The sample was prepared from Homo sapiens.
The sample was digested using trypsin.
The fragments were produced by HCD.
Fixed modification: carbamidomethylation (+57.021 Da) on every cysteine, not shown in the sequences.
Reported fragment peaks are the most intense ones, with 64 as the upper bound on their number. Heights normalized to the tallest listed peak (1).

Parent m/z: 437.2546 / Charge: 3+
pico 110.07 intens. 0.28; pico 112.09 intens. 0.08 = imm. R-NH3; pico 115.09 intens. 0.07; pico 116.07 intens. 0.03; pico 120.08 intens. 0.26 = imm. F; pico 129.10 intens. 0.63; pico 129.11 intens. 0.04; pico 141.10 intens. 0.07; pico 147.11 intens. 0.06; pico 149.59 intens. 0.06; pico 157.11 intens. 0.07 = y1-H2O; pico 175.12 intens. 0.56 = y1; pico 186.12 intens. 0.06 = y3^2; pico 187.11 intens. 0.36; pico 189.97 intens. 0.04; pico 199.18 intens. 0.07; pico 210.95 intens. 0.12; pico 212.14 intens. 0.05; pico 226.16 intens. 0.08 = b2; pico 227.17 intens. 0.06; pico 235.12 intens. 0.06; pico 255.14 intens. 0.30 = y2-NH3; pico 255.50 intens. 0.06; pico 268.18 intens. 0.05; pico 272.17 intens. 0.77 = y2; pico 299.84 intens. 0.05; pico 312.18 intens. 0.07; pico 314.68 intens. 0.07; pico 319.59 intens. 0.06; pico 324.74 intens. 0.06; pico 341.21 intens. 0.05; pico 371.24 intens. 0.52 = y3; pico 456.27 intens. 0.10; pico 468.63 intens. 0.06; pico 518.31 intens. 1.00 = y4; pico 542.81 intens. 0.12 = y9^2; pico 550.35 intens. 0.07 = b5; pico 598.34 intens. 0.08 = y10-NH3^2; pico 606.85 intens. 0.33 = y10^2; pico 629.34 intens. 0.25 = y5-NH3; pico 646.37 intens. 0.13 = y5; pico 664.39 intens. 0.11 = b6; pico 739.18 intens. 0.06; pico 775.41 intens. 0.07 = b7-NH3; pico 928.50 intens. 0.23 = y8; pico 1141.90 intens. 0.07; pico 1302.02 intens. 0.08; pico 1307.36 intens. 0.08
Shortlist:
1. PKRPANQFVPR (prob. 0.99)
Modifications: none; Elemental formula: C59H96N20O14; Calculated mass: 1308.7415 Da; Intensity explained: 63%; Bonds covered: 9 of 10; Protein match: Casein kinase II subunit beta (CSNK2B, P67870); Position in protein: 176-186; Organism: Homo sapiens; Neutral mass: 1308.742 Da; Order taken from the database: P4-A5